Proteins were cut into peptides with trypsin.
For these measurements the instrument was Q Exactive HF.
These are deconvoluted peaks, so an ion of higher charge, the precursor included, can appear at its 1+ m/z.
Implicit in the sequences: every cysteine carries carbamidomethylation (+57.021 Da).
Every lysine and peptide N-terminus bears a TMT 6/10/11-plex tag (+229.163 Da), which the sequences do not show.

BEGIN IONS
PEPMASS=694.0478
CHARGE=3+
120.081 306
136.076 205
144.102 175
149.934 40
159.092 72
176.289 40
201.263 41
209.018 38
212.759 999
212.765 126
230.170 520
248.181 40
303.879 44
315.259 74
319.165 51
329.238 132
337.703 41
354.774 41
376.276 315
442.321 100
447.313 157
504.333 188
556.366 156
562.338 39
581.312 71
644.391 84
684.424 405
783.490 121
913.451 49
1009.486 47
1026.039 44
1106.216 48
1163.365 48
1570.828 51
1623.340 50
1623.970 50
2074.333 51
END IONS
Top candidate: VINQVLTEM(ox)DGMGAK, 50%; alternatively VINQVLTEMDGM(ox)GAK, 40%
Positional isomers that this scan does not fully resolve.
Neutral mass: 2079.122 Da
Assignments (top candidate): 230.170 (cleaved tag), 329.238 (b1), 376.276 (y1), 442.321 (b2), 447.313 (y2), 504.333 (y3), 556.366 (b3), 684.424 (b4), 783.490 (b5)